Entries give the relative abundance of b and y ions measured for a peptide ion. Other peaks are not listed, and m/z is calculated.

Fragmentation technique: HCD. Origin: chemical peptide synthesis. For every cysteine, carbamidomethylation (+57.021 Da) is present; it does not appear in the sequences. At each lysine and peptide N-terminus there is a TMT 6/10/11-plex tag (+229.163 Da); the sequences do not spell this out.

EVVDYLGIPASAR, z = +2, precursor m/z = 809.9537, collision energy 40
175.1190 43 <y1>
246.1561 11 <y2>
333.1881 5 <y3>
359.2128 100 <b1>
458.2812 51 <b2>
501.2780 34 <y5>
557.3496 19 <b3>
671.3835 16 <y7>
672.3766 85 <b4>
784.4676 11 <y8>
835.4399 30 <b5>
947.5309 58 <y9>
948.5240 58 <b6>
1005.5454 41 <b7>
1062.5579 13 <y10>
1118.6295 5 <b8>
1161.6262 11 <y11>
1260.6947 10 <y12>

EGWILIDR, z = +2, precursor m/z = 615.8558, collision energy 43
175.1190 100 <y1>
290.1459 9 <y2>
359.2128 21 <b1>
403.2299 5 <y3>
416.2343 39 <b2>
516.3140 8 <y4>
602.3136 83 <b3>
629.3981 5 <y5>
715.3976 38 <b4>
815.4774 2 <y6>
828.4817 9 <b5>
872.4988 11 <y7>

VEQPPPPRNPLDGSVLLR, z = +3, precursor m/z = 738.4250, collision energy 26
175.1190 13 <y1>
329.2386 6 <b1>
458.2812 11 <b2>
485.2900 3 <y9(2+)>
565.8296 10 <b8(2+)>
586.3398 23 <b3>
622.8511 15 <b9(2+)>
644.4090 55 <y6>
717.4148 8 <y13(2+)>
727.9195 5 <b11(2+)>
759.4359 3 <y7>
785.4330 100 <b12(2+)>
814.4676 23 <y15(2+)>
878.4968 8 <y16(2+)>
906.9939 6 <b15(2+)>
943.0181 6 <y17(2+)>
963.5359 8 <b16(2+)>
969.5728 6 <y9>
1020.0780 10 <b17(2+)>
1083.6157 3 <y10>

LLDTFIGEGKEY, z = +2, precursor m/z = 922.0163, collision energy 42
343.2543 90 <b1>
456.3383 29 <b2>
571.3653 100 <b3>
668.3817 7 <y3>
672.4130 34 <b4>
725.4031 22 <y4>
766.9581 2 <b10(2+)>
819.4814 25 <b5>
854.4457 6 <y5>
911.4672 24 <y6>
932.5654 8 <b6>
989.5869 5 <b7>
1024.5513 8 <y7>
1118.6295 4 <b8>
1171.6196 4 <y8>
1175.6510 1 <b9>
1272.6674 5 <y9>
1387.6943 3 <y10>
1500.7783 2 <y11>

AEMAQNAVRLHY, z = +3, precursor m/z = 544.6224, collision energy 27
182.0812 32 <y1>
319.1401 14 <y2>
344.2005 3 <y5(2+)>
379.7190 4 <y6(2+)>
430.2499 24 <b2>
436.7405 12 <y7(2+)>
500.7698 6 <y8(2+)>
536.2883 5 <y9(2+)>
561.2904 63 <b3>
588.3253 18 <y4>
600.8215 35 <b9(2+)>
632.3275 69 <b4>
657.3635 100 <b10(2+)>
687.3937 42 <y5>
725.8929 80 <b11(2+)>
758.4308 32 <y6>
760.3861 34 <b5>
872.4737 54 <y7>
874.4290 9 <b6>
945.4661 5 <b7>
1000.5323 10 <y8>
1071.5695 4 <y9>

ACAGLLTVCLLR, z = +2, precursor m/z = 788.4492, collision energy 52
175.1190 65 <y1>
288.2030 9 <y2>
301.2073 42 <b1>
401.2871 8 <y3>
461.2380 35 <b2>
532.2751 23 <b3>
561.3177 8 <y4>
589.2966 100 <b4>
702.3806 66 <b5>
815.4647 20 <b6>
916.5123 5 <b7>
1401.7795 3 <b11>

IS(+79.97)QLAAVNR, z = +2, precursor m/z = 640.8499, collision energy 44
175.1190 100 <y1>
289.1619 17 <y2>
343.2543 48 <b1>
388.2303 9 <y3>
459.2674 12 <y4>
510.2526 2 <b2>
530.3045 15 <y5>
638.3112 5 <b3>
643.3886 11 <y6>
751.3953 4 <b4>
771.4471 9 <y7>
822.4324 4 <b5>
893.4695 1 <b6>
992.5379 2 <b7>

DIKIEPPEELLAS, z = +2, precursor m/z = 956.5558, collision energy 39
106.0499 1 <y1>
177.0870 5 <y2>
345.1971 28 <b1>
458.2812 11 <b2>
577.8629 68 <b6(2+)>
626.3893 7 <b7(2+)>
690.9106 56 <b8(2+)>
755.4319 100 <b9(2+)>
811.9739 21 <b10(2+)>
815.5391 29 <b3>
855.4458 5 <y8>
868.5159 2 <b11(2+)>
928.6232 16 <b4>
1057.6658 46 <b5>
1154.7185 2 <b6>
1509.8564 2 <b9>

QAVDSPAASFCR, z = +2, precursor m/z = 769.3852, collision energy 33
175.1190 23 <y1>
358.2288 44 <b1>
429.2659 28 <b2>
528.3343 19 <b3>
569.2501 3 <y4>
643.3613 83 <b4>
730.3933 26 <b5>
808.3770 17 <y7>
895.4091 100 <y8>
898.4832 15 <b7>
969.5203 14 <b8>
1010.4360 20 <y9>
1056.5522 10 <b9>
1109.5044 21 <y10>
1180.5415 39 <y11>
1363.6514 5 <b11>

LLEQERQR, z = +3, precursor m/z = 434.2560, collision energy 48
175.1190 45 <y1>
230.1430 8 <y3(2+)>
294.6642 1 <y4(2+)>
303.1775 22 <y2>
343.2543 100 <b1>
358.6935 4 <y5(2+)>
423.2148 2 <y6(2+)>
456.3383 33 <b2>
459.2786 2 <y3>
479.7569 5 <y7(2+)>
585.3809 10 <b3>
713.4395 1 <b4>

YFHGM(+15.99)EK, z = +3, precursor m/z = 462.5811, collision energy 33
326.6805 4 <y3(2+)>
339.1841 75 <b3(2+)>
355.1912 2 <y4(2+)>
367.6948 65 <b4(2+)>
376.2757 37 <y1>
393.2336 27 <b1>
423.7207 7 <y5(2+)>
497.2549 2 <y6(2+)>
505.3183 56 <y2>
505.7338 3 <b6(2+)>
540.3019 100 <b2>
652.3537 7 <y3>
677.3608 17 <b3>
709.3752 14 <y4>
734.3823 4 <b4>